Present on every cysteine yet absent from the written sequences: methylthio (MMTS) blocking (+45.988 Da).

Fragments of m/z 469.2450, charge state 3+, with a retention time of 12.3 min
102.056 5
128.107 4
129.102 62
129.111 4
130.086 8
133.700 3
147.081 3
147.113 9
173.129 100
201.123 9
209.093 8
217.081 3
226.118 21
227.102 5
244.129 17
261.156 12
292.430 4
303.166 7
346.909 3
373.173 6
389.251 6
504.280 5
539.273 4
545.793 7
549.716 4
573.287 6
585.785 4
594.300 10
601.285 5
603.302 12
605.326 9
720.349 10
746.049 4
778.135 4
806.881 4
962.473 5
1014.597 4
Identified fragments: 147.11 [y1 +K], 261.16 [y2 +N], 389.25 [y3 +K], 504.28 [y4 +D], 605.33 [y5 +T], 303.17 [y5^2], 720.35 [y6 +D], 962.47 [y8 +EL], 545.79 [y9^2 +K], 603.30 [y10^2 +D], 201.12 [b2 +SL], 573.29 [b5 +DKE], 129.10 [y1-H2O], 130.09 [y1-NH3], 244.13 [y2-NH3], 594.30 [y10-H2O^2], 173.13 [a2], 217.08 [internal DT], 373.17 [internal DKE], 102.06 [immonium E]
Suggested sequence: SLDKELDTDKNK [0.99]
Mods: none
Chemical formula: C58H100N16O24
Mass error: +2.5 ppm
Intensity explained: 78%
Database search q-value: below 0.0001
Measured neutral mass: 1404.713 Da
Residues whose order the peaks leave open: S1-L2

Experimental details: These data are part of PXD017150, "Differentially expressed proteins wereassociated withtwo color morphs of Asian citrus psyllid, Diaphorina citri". Species sampled: Diaphorina citri. Enzyme: trypsin. The instrument used was Q Exactive.